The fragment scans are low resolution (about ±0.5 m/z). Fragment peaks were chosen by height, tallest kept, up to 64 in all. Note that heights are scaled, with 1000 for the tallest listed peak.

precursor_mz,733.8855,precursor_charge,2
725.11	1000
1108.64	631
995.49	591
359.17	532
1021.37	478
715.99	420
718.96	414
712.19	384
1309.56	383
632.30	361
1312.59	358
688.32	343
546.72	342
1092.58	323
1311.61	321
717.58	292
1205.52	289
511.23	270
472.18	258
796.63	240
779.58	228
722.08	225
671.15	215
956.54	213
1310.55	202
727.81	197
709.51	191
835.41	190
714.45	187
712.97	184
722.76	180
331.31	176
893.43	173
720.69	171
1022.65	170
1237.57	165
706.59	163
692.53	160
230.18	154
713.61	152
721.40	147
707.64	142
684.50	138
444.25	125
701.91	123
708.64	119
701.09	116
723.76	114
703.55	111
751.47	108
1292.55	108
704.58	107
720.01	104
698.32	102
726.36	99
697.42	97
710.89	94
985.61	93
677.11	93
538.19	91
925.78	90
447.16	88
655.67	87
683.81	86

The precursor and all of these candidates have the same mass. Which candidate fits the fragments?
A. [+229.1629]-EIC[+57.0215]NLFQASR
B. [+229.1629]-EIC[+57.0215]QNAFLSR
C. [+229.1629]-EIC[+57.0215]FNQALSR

C: [+229.1629]-EIC[+57.0215]FNQALSR.

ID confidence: near certain, 99%
Fragment assignments: 725.11 is parent-H2O^2 | 1108.64 is y9 | 995.49 is y8 | 359.17 is b1 | 1021.37 is b6 | 632.30 is b3 | 688.32 is y6 | 1092.58 is b7 | 1205.52 is b8 | 472.18 is b2 | 779.58 is b4 | 835.41 is y7 | 331.31 is a1 | 893.43 is b5 | 444.25 is a2 | 751.47 is a4 | 1292.55 is b9